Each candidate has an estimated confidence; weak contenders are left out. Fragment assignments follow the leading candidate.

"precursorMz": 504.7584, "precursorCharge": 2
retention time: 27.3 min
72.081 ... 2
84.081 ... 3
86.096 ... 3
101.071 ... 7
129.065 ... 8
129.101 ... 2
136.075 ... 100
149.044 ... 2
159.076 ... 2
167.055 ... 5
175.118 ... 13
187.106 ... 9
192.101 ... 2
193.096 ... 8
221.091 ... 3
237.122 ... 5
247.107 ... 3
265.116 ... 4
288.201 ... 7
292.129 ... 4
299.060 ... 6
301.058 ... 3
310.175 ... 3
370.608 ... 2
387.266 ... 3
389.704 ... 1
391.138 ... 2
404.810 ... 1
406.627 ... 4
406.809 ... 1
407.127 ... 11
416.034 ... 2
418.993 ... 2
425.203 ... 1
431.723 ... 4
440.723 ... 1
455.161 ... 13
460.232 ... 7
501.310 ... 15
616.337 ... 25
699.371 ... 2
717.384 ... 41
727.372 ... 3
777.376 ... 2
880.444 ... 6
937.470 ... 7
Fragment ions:
175.12 y1
288.20 y2
387.27 y3
501.31 y4
616.34 y5
717.38 y6
880.44 y7
440.72 y7 2+
937.47 y8
129.07 b2
292.13 b3
699.37 y6-H2O
431.72 y7-H2O 2+
460.23 y8-H2O 2+
101.07 a2
193.10 int. GY-CO
221.09 int. GY
237.12 int. YT-CO
247.11 int. YT-H2O
265.12 int. YT
72.08 imm(V)
86.10 imm(L/I)
136.08 imm(Y)
Potential peptides:
1. AGYTDNVIR 99%
PTMs: none; Chemical formula: C43H69N13O15; Cleavages seen: 8 of 8; Protein: Small ribosomal subunit protein RACK1 (ASC1, P38011); Protein's organism: Saccharomyces cerevisiae; Precursor neutral mass: 1007.502 Da; Order not shown by the fragments: none

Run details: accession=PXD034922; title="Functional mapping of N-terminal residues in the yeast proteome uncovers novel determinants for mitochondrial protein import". The sample was taken from Saccharomyces cerevisiae. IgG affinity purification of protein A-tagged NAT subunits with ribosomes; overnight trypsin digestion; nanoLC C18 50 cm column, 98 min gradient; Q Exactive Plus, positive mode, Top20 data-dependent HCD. Sample details: strain: BY4741; material: cells; genotype: MAK3-protein A tagged; treatment: bait Mak3p (NatC); extract: IgG affinity purification of translating ribosomes (sel-TRAP). Enzymatic digestion was performed using trypsin. The fragmentation method was HCD.